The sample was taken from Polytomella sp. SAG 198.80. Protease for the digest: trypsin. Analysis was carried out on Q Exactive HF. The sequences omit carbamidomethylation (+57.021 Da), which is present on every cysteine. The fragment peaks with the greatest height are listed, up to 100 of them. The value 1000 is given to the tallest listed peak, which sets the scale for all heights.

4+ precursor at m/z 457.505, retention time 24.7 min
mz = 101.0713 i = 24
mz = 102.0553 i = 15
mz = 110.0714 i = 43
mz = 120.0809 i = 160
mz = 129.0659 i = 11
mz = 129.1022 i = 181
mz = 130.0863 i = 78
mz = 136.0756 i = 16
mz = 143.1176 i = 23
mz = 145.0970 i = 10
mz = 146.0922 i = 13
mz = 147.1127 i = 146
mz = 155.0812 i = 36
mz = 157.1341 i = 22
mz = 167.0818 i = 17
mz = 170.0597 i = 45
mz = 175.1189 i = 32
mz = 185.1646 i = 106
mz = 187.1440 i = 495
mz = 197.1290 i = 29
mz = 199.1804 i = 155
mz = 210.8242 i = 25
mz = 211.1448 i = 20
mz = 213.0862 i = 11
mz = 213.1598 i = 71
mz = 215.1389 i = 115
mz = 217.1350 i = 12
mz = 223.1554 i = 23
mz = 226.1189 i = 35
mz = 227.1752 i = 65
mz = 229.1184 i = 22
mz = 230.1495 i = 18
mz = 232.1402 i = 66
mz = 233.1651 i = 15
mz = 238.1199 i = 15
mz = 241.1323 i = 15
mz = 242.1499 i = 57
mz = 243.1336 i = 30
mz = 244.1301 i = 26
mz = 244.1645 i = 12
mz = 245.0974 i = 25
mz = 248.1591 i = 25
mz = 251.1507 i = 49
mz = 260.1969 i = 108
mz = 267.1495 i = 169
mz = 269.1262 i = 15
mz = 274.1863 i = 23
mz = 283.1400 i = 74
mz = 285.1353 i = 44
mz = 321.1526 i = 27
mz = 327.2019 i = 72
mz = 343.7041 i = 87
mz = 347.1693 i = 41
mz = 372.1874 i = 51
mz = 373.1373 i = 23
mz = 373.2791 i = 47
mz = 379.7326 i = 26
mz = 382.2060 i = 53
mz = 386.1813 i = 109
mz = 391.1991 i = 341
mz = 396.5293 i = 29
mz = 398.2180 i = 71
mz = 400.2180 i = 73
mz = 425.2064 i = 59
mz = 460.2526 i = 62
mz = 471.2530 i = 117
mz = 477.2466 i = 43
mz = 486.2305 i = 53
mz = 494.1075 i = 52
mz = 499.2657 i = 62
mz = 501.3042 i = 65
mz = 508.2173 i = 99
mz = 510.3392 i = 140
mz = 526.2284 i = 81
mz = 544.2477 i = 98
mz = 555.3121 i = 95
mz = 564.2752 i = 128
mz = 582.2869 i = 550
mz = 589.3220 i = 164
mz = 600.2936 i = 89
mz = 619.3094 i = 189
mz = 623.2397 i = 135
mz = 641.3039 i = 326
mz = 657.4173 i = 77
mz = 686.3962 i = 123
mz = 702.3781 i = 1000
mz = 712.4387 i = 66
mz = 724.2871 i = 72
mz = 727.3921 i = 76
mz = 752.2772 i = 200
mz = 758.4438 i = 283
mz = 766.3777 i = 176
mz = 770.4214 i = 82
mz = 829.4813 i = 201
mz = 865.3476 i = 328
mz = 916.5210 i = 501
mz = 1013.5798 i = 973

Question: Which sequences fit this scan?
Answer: TIEAGDKVPSATFHILK 0.99

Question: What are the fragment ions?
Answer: 1013.5798: y9 | 916.5210: y8 | 187.1440: y3²⁺ | 641.3039: int PSATFH | 758.4438: y6 | 829.4813: y7 | 129.1022: y1-H2O | 120.0809: F immonium | 147.1127: y1 | 510.3392: y4 | 215.1389: b2 | 386.1813: int TFH | 260.1969: y2 | 130.0863: y1-NH3 | 657.4173: y5 | 400.2180: int GDKV | 398.2180: int FHI | 499.2657: int TFHI | 372.1874: int AGDK | 373.2791: y3 | 110.0714: H immonium | 197.1290: b2-H2O | 379.7326: y6²⁺ | 373.1373: int EAGD | 102.0553: E immonium

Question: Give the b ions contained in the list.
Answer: b2.

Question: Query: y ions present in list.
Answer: y1, y2, y3, y4, y5, y6, y7, y8 and y9.

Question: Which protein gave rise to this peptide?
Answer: Glutaredoxin-dependent peroxiredoxin (PPAR00522_LOCUS7270, A0A7S0YDU1, Polytomella parva), residues 17 to 33.